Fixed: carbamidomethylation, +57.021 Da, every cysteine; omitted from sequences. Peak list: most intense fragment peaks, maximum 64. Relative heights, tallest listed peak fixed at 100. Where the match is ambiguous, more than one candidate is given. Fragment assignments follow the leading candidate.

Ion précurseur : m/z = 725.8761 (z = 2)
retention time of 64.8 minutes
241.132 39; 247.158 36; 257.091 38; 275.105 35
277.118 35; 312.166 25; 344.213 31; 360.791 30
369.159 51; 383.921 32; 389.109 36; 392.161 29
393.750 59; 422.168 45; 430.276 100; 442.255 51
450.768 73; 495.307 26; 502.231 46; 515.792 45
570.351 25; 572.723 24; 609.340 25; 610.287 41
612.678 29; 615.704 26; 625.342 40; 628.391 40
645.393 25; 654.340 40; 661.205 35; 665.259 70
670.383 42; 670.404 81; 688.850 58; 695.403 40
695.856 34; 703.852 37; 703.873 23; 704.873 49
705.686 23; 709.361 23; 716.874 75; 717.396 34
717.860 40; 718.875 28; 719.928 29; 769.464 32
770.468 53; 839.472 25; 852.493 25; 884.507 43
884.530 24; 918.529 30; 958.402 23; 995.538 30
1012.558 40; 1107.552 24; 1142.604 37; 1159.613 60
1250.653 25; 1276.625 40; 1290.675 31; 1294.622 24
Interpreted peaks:
430.276 y4
670.404 y6-NH3
716.874 p-H2O²⁺
450.768 y8²⁺
665.259 b5
1159.613 y10-NH3
393.750 y7²⁺
442.255 y8-NH3²⁺
502.231 b8-H2O²⁺
422.168 b3
654.340 y11²⁺
1012.558 y9-NH3
1276.625 b11
257.091 b2-H2O
275.105 b2
769.464 y7-NH3
344.213 y6²⁺
1290.675 y11-NH3
Likeliest peptide: [+42.0106]-TMFENVTRALAR (high, 99%)
Modifications: acetylation on the N-terminus; Elemental formula: C62H103N19O19S; Calculated mass: 1449.7398 Da; Precursor error: -1.5 ppm; Intensity explained: 38%; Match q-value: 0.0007; Neutral mass: 1449.738 Da; Order taken from the database: T7-R8, A9-A11

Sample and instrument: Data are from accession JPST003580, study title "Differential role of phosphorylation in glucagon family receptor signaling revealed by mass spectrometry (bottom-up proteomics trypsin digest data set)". Derived from Homo sapiens. Experimental condition: strain: FreeStyle 293-F; material: cells; treatment: glucagon (1-29); dose: 1 µM; time: 10 min. The protease used was trypsin.